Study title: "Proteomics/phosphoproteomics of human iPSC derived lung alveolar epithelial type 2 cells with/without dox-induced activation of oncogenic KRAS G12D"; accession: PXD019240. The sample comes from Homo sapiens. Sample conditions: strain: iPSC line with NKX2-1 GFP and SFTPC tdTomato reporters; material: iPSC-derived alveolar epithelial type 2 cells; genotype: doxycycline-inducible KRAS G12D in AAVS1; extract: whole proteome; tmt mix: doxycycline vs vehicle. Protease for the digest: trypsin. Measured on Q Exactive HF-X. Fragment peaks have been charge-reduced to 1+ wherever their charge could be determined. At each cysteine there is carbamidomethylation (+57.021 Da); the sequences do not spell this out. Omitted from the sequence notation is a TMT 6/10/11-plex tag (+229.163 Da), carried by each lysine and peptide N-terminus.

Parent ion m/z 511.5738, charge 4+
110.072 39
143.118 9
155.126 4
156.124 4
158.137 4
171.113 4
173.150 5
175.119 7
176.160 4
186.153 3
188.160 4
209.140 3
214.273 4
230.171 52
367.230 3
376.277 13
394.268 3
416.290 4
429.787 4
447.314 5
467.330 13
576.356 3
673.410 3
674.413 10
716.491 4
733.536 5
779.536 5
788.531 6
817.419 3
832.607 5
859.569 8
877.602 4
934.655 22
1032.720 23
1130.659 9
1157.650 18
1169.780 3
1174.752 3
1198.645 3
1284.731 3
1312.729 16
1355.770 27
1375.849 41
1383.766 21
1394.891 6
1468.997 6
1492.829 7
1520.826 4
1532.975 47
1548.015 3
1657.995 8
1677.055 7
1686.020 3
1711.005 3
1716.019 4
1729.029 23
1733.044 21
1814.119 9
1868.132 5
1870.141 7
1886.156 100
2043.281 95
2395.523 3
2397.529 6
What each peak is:
immonium H	110.072
intact tag	230.171
b(1)	367.230
y(1)	376.277
y(2)	733.536
y(7)	1548.015
y(8)	1677.055
prec	2043.281
Top candidate: HEENLKTKK (prob. 90%)
Mods: only the fixed ones | Calculated mass: 2042.2659 Da | Mass error: +0.1 ppm | Share of listed intensity explained: 27% | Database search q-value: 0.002 | Protein: Large ribosomal subunit protein uL29 (RPL35, P42766) | Position in protein: 98-106 | Species: Homo sapiens | Order taken from the database: E3-T7